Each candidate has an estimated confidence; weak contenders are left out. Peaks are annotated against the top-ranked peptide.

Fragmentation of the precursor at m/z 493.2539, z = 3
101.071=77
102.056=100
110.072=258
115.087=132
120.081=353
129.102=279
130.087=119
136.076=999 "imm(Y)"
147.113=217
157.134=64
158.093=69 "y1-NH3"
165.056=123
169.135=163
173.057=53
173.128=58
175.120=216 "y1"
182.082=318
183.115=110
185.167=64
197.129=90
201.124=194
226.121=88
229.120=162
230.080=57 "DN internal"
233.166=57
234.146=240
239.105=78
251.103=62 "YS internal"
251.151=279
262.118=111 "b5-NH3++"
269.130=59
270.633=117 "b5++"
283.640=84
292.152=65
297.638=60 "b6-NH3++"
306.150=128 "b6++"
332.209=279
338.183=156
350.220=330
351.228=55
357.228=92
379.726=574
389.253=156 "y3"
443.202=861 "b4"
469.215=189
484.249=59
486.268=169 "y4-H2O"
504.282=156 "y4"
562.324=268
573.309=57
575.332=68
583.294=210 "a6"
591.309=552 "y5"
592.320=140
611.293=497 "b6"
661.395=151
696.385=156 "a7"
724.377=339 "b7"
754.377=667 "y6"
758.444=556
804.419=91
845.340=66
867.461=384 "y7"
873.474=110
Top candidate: GRDNPALYSDTIR
Posterior probability: 99%
Molecular formula: C62H100N20O22; Monoisotopic mass: 1476.7321 Da; Matched intensity: 46%; Source protein: tRNA-5-taurinomethyluridine 2-sulfurtransferase (SLM3, A6ZXT9); Location: 314-326; Taxon: Saccharomyces cerevisiae

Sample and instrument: The origin of the sample is Saccharomyces cerevisiae. Percoll-gradient purified mitochondria from YPGlyA-grown cells, guanidine lysis, acetone precipitation, tryptic digestion; Evosep One with Orbitrap Exploris 480, DDA positive mode; searches include phosphoadenosine (HKSTY) and phosphorylation variable modifications. Recorded for this sample: material: mitochondria; genotype: fmp40 deletion; method: Orbitrap Exploris 480, DDA positive mode. The proteins were cleaved with trypsin. Fragmentation was carried out by HCD.